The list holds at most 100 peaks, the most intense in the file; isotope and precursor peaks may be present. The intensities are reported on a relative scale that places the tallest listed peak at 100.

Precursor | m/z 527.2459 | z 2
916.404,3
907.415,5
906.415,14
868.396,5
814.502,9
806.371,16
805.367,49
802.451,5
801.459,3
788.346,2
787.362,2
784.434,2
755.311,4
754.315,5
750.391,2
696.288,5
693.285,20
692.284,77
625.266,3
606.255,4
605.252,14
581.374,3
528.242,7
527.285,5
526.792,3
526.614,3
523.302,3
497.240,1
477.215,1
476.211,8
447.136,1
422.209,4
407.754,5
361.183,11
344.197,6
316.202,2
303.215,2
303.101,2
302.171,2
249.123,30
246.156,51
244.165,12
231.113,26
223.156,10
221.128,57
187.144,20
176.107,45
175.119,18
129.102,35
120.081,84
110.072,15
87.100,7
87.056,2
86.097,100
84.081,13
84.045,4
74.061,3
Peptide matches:
#1 FTSDLEEGR, probability 0.95
Chemical formula: C44H68N12O18 | Precursor error: -0.2 ppm | Bond coverage: 4 of 8 | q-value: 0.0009 | Measured neutral mass: 1052.477 Da
Explained peaks:
mz,ion
74.061,immonium T
84.045,immonium E-H2O
86.097,immonium L/I
87.100,immonium L/I isotope
120.081,immonium F
175.119,y1
221.128,a2
231.113,b2-H2O
249.123,b2
361.183,y3
787.362,y7-H2O
788.346,y7-NH3
805.367,y7
806.371,y7 isotope
906.415,y8
907.415,y8 isotope

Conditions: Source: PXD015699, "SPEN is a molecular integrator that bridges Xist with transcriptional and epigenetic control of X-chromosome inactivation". organism=Mus musculus. Conditions of this sample: material: nuclear extract; extract: GFP-trap immunoprecipitate. Proteins were proteolysed with trypsin. Precursors were fragmented using HCD; instrument: Q Exactive HF-X.